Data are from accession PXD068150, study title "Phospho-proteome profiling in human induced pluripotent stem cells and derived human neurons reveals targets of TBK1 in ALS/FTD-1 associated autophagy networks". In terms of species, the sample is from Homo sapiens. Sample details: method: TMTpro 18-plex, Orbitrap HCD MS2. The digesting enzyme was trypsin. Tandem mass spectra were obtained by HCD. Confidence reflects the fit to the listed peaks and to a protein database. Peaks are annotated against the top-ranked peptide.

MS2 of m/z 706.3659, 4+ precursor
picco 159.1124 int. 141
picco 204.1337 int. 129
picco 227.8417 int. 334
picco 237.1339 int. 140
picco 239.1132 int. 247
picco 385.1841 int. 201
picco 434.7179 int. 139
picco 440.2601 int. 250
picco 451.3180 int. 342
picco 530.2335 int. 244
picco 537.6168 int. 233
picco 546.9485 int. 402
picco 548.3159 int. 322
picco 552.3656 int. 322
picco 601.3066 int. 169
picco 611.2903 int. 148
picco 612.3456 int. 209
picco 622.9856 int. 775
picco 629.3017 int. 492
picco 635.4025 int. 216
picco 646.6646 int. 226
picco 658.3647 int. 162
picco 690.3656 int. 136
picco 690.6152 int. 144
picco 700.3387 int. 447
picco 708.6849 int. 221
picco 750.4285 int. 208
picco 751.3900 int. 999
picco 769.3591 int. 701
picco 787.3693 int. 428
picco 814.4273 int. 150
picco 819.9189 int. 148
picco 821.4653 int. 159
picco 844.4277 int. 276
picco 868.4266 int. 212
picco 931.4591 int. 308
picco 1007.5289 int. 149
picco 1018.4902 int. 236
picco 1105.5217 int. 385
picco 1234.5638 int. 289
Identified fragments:
451.32  y1
552.37  y2
814.43  y4
548.32  b4^2+
612.35  b5^2+
751.39  b7^2+
819.92  b8^2+
546.95  b8^3+
622.99  b10^3+
646.66  b11^3+
708.68  b13^3+
635.40  y3-64
750.43  y4-64
821.47  y5-64
434.72  y5-17^2+
1007.53  y7-64
690.37  precursor-64^4+
690.62  precursor-64^4+ iso1
Hits:
  [TMTpro]-NK[TMTpro]EDQYDHLDAADM[Oxidation]TK[TMTpro], probability 99%
Mods: a TMTpro tag on the N-terminus, a TMTpro tag on K2, oxidation on M14 and a TMTpro tag on K16 | Calculated monoisotopic mass: 2821.4374 Da | Explained intensity: 46% | Bond coverage: 10 of 15 | Protein match: Heat shock 70 kDa protein 4 (HSPA4, P34932) | Residues: 718-733 | Organism: Homo sapiens | Precursor neutral mass: 2821.434 Da | Stretches of unproven order: N1-D4, Y6-D7, L9-D10